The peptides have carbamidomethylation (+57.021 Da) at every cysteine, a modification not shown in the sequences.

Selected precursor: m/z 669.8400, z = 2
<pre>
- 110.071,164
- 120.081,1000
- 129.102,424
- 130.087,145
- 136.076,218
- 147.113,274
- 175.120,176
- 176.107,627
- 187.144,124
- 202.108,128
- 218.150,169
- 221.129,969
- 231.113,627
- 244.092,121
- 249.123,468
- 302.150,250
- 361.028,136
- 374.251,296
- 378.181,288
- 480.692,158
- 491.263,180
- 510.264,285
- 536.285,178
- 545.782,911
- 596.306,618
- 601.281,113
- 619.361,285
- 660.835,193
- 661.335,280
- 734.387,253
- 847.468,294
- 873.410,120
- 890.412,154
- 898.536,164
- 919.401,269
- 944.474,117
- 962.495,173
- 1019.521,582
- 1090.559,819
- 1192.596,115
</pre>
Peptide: FTAGDLDKLCAK (secure)
PTMs: only the fixed ones
Molecular formula: C58H95N15O19S
Intensity explained: 76%
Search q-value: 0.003
Source protein: Rap1a immunity protein domain-containing protein (C7S16_1008, A0AAW9D7E4)
Protein positions: 20-31
Peptide ends: one end was not made by the enzyme
Order not shown by the fragments: none
Fragment assignments: imm(F) at 120.081 | y1-18 at 129.102 | y1-17 at 130.087 | y1 at 147.113 | y2 at 218.150 | a2 at 221.129 | b2-18 at 231.113 | AGD internal at 244.092 | b2 at 249.123 | b3-18 at 302.150 | y3 at 378.181 | y4 at 491.263 | y9^2 at 510.264 | y10^2 at 545.782 | y11^2 at 596.306 | y5 at 619.361 | p-18^2 at 660.835 | p-18^2 M+1 at 661.335 | y6 at 734.387 | y7 at 847.468 | b9-17 at 944.474 | y8 at 962.495 | y9 at 1019.521 | y10 at 1090.559

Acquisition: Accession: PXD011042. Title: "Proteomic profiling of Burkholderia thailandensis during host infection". Organisms in this study: Homo sapiens and Burkholderia thailandensis. Sample conditions: extract: total lysate (input); fraction: gel band 10. Digest: trypsin. Spectra from Q Exactive.